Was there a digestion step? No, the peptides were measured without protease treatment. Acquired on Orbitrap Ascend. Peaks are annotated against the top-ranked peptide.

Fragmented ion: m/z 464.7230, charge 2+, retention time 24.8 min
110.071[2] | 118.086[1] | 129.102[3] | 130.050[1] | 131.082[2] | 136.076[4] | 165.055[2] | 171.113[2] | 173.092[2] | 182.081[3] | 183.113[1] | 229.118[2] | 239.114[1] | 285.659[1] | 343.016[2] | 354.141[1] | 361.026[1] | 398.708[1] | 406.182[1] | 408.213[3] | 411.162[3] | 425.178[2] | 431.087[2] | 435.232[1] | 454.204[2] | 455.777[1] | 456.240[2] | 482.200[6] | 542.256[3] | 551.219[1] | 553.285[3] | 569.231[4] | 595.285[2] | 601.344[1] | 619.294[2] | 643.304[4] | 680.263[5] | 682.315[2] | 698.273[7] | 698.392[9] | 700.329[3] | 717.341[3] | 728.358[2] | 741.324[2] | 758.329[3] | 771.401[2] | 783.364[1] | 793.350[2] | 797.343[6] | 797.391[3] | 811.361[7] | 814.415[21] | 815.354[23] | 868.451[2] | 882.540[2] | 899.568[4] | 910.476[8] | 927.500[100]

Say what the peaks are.
110.071 immonium H; 118.086 y1; 171.113 b2; 229.118 y2-H2O; 354.141 int DTH; 406.182 b8++; 411.162 int GDTH; 425.178 int DTHA; 542.256 y5; 595.285 b6; 643.304 y6; 682.315 b7; 758.329 y7; 783.364 a8; 793.350 b8-H2O; 797.343 y8-H2O; 811.361 b8; 815.354 y8

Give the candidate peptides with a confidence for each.
1. IGDTHASEV, 99%

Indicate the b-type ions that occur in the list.
b2, b6, b7 and b8.